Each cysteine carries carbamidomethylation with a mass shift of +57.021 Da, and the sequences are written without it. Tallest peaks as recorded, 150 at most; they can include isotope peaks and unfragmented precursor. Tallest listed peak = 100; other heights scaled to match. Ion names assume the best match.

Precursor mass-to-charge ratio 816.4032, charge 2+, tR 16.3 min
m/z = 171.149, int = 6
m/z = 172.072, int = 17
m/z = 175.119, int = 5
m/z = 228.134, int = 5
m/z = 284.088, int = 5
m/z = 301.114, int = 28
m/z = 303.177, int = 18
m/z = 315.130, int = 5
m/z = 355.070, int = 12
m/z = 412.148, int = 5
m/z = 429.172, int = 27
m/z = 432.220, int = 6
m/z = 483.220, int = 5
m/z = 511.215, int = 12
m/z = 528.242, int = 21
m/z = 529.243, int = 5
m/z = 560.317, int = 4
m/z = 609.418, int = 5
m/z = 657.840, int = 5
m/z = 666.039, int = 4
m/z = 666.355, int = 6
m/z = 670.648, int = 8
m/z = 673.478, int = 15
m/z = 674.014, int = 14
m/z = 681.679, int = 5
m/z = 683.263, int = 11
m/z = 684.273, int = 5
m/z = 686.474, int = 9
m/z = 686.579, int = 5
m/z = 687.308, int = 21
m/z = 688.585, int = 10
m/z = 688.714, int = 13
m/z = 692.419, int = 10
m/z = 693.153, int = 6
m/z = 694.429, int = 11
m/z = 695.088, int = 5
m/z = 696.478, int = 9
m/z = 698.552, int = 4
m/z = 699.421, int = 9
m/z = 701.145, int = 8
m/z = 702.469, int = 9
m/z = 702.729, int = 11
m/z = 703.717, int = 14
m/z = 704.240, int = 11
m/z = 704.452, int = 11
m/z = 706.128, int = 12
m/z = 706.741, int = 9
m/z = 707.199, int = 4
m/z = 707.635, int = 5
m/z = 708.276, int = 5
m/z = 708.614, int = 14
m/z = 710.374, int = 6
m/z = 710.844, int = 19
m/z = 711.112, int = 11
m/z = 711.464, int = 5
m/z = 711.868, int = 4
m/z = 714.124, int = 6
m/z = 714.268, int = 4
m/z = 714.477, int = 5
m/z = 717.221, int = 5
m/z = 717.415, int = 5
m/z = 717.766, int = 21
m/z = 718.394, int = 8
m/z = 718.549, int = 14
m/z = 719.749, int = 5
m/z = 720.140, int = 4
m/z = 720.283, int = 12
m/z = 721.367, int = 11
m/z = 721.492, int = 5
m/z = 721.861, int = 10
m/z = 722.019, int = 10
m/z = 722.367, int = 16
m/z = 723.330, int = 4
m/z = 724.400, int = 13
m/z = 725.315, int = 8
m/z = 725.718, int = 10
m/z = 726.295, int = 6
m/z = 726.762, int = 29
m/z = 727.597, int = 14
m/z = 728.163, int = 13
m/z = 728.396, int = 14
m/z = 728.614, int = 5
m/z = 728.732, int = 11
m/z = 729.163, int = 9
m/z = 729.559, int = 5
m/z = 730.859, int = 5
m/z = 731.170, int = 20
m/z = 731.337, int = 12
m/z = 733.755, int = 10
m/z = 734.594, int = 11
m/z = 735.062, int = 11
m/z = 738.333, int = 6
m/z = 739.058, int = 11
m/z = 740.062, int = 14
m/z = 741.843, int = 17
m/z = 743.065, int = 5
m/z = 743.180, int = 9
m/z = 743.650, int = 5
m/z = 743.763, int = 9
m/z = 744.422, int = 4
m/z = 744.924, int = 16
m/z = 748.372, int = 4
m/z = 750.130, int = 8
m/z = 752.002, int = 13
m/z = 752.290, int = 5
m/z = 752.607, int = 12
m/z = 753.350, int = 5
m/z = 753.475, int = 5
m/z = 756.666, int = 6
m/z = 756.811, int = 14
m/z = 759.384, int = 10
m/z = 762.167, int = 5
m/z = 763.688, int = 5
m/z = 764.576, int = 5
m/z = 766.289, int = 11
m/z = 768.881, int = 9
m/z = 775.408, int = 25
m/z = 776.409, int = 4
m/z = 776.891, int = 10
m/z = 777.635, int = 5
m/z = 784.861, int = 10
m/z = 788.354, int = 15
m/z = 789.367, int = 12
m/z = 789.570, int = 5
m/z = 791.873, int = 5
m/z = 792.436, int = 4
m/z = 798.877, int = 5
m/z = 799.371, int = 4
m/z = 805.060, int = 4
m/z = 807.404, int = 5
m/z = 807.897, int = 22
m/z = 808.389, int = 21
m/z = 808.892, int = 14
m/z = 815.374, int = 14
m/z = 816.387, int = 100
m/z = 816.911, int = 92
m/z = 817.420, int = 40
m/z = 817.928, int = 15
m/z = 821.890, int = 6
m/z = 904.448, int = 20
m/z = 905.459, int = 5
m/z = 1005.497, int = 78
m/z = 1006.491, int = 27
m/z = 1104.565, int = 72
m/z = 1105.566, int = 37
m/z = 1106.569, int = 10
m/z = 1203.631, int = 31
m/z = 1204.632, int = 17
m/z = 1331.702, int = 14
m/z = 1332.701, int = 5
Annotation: 175.119 [y1], 303.177 [y2], 432.220 [y3], 560.317 [y4], 775.408 [y6], 904.448 [y7], 1005.497 [y8], 1104.565 [y9], 1203.631 [y10], 1331.702 [y11], 666.355 [y11 2+], 759.384 [y13 2+], 172.072 [b2], 301.114 [b3], 429.172 [b4], 528.242 [b5], 657.840 [y11-NH3 2+], 284.088 [b3-NH3], 412.148 [b4-NH3], 511.215 [b5-NH3], 807.404 [precursor-H2O 2+], 807.897 [precursor-NH3 2+], 315.130 [internal-GEQ], 529.243 [b5 iso1], 776.409 [y6 iso1], 1105.566 [y9 iso1], 1106.569 [y9 iso2], 1204.632 [y10 iso1], 1332.701 [y11 iso1]
Assignment: NGEQVVTESQKEQR
Estimated confidence: confident, 99%
Modifications: none | Elemental formula: C65H110N22O27 | Monoisotopic mass: 1630.7911 Da | Error: +0.5 ppm | Cleavages seen: 12 of 13 | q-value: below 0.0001 | Neutral mass: 1630.792 Da

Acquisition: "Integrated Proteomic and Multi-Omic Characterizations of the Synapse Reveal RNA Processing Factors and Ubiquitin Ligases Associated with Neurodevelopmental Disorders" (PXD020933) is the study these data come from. The study covers Homo sapiens and Mus musculus. Recorded for this sample: strain: hiPSC-derived induced neurons; material: induced neurons; time: 3 weeks; extract: postsynaptic density fraction. The proteins were cleaved with trypsin. Spectra were acquired by HCD fragmentation; the instrument was Q Exactive.